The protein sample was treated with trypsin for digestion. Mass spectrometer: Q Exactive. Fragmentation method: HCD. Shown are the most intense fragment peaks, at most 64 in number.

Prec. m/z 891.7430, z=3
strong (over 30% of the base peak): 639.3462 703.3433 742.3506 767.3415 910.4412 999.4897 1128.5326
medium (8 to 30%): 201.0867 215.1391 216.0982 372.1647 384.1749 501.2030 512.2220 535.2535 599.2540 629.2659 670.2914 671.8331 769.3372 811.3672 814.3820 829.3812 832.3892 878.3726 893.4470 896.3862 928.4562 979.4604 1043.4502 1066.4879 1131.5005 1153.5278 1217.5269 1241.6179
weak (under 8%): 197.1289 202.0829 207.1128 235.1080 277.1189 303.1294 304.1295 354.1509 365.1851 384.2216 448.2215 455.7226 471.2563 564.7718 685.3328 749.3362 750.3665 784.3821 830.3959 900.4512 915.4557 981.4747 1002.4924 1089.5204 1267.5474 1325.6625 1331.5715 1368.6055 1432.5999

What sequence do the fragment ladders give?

The precursor m/z of 891.7430 at charge 3+ translates to a neutral mass of 2672.207 Da.

We read the y series from the C-terminus, starting from water plus a proton (19.018):
y ion 365.1851: +346.1673 = a gap, not read here
y ion 512.2220: +147.0369 = M(+15.99)
y ion 599.2540: +87.0320 = S
y ion 670.2914: +71.0374 = A
y ion 767.3415: +97.0501 = P
y ion 896.3862: +129.0447 = E
y ion 1043.4502: +147.0640 = F
y ion 1217.5269: +174.0767 = tentatively S + S
y ion 1331.5715: +114.0446 = N
y ion 1432.5999: +101.0284 = T
The whole peptide (MH+) lies 1240.61 above the last y ion, matching a gap, not read here

b ladder as read from the N-terminus, with a proton (1.007) as the base:
b2 235.1080: +234.1007 = a gap that fits A + Y, or F + S, or H + P (order open)
b3 372.1647: +137.0567 = H
b4 501.2030: +129.0383 = E
b5 629.2659: +128.0629 = Q
b6 742.3506: +113.0847 = L/I
b7 829.3812: +87.0306 = S
b8 928.4562: +99.0750 = V
b9 999.4897: +71.0335 = A
b10 1128.5326: +129.0429 = E
b11 1241.6179: +113.0853 = L/I

These singly charged ions give only part of the sequence: <gap 234.1007>HEQLSVAELTN<gap 174.0767>FEPASM[Oxidation]<gap 346.1673>. L stands for leucine or isoleucine, which have the same mass.

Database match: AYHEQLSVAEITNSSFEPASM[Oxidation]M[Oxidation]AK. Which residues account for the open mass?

234.1007 Da is AY, whose residues add up to 234.100.
174.0767 Da is SS, whose residues add up to 174.064.
346.1673 Da is M[Oxidation]AK, whose residues add up to 346.167.
Whole peptide: calculated 2672.210 Da, measured 2672.207.

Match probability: 0.99
Ions assigned:
767.3415: y_7
703.3433: y_7-CH4SO
1128.5326: b_10
999.4897: b_9
742.3506: b_6
910.4412: b_8-H2O
829.3812: b_7
1241.6179: b_11
629.2659: b_5
896.3862: y_8
928.4562: b_8
811.3672: b_7-H2O
1043.4502: y_9
979.4604: y_9-CH4SO
1066.4879: y_10-CH4SO
384.1749: y_7^2
599.2540: y_5
501.2030: b_4
832.3892: y_8-CH4SO
878.3726: y_8-H2O
372.1647: b_3
201.0867: internal AE
535.2535: y_5-CH4SO
216.0982: internal TN
1217.5269: y_11
670.2914: y_6
215.1391: internal IT
671.8331: b_12^2
512.2220: y_4
354.1509: b_3-H2O
365.1851: y_3
207.1128: a_2
448.2215: y_4-CH4SO
202.0829: internal NS
564.7718: b_10^2
235.1080: b_2
277.1189: internal FE
1331.5715: y_12
749.3362: y_7-H2O
197.1289: internal IT-H2O
981.4747: b_9-H2O
303.1294: internal TNS
900.4512: a_8
455.7226: b_8-H2O^2
1368.6055: y_13-CH4SO
1432.5999: y_13